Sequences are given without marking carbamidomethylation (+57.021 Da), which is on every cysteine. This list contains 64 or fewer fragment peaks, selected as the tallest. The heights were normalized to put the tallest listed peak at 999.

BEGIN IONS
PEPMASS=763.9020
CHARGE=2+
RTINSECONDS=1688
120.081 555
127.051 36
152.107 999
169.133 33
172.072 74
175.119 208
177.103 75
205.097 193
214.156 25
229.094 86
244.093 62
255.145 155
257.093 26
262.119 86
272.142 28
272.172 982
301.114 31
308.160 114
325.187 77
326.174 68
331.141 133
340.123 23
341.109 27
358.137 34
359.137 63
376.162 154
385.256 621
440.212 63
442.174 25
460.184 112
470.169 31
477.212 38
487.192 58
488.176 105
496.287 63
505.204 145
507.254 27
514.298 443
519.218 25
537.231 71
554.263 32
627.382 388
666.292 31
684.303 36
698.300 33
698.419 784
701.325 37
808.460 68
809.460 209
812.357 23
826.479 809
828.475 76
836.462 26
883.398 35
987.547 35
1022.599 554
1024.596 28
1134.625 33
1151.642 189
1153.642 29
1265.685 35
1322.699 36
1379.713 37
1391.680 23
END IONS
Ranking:
* FGGNEK(cr)QALELPR (prob. 0.99)
PTMs: crotonylation on K6
Formula: C68H107N19O21
Calculated monoisotopic mass: 1525.7889 Da
Intensity explained: 76%
Bond coverage: 11 of 12
Organism: Escherichia coli
Precursor neutral mass: 1525.789 Da
Annotation:
mz,ion
120.08,F immonium
172.07,internal-GN
175.12,y1
177.10,a2
205.10,b2
229.09,internal-GGN
244.09,internal-NE
255.15,y2-NH3
262.12,b3
272.17,y2
301.11,internal-GNE
325.19,internal-K(cr)Q
358.14,internal-GGNE
359.14,b4-NH3
376.16,b4
385.26,y3
440.21,internal-NEK(cr)
477.21,a5
487.19,b5-H2O
488.18,b5-NH3
496.29,y4-H2O
505.20,b5
507.25,b9 2+
514.30,y4
627.38,y5
684.30,b6-NH3
698.42,y6
701.33,b6
808.46,y7-H2O
812.36,b7-NH3
826.48,y7
883.40,b8-NH3
1022.60,y8
1134.63,y9-NH3
1151.64,y9
1265.69,y10
1322.70,y11

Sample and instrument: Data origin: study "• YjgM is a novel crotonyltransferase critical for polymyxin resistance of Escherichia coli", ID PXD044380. Organism(s): Escherichia coli. The sample: material: whole-cell protein; genotype: wild type; extract: crotonyl-lysine peptide enrichment. Enzymatic digestion was performed using trypsin. Measured on Q Exactive (HCD).